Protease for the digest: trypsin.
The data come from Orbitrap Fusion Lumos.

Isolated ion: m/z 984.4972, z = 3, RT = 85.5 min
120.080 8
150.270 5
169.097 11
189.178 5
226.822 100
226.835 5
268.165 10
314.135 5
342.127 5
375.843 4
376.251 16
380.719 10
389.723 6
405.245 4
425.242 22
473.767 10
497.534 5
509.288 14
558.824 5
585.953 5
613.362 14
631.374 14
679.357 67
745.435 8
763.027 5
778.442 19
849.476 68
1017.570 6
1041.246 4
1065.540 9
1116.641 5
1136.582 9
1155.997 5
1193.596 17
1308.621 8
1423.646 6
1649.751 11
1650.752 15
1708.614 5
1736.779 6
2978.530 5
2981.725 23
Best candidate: [+304.2071]-APASFAPAVVSPEDN[+0.9840]GAASLDPLYMR (0.99)
PTMs: a TMTpro tag on the N-terminus and deamidation on N15
Formula: C125[13C]7H204N30[15N]2O42S
Explained intensity: 56%
Protein match: Uncharacterized protein (Bd0225, Q6MR73)
Residues: 45-70
Measured neutral mass: 2950.470 Da
Order taken from the database: P2-S4, P7-A8, P12-E13, A18-D21, P22-R26
Ions assigned: 679.357: y_5; 1065.540: y_9; 1136.582: y_10 +A; 1193.596: y_11 +G; 1308.621: y_12 +N[+0.9840]; 1423.646: y_13 +D; 1649.751: y_15 +PE; 1736.779: y_16 +S; 376.251: b_1 +[+304.2071]-A; 631.374: b_4 +PAS; 778.442: b_5 +F; 849.476: b_6 +A; 1017.570: b_8 +PA; 1116.641: b_9 +V; 613.362: b_4-H2O; 169.097: PA internal; 268.165: PAV internal; 314.135: SPE internal; 342.127: PED internal; 120.080: Imm-F; 1650.752: y_15+i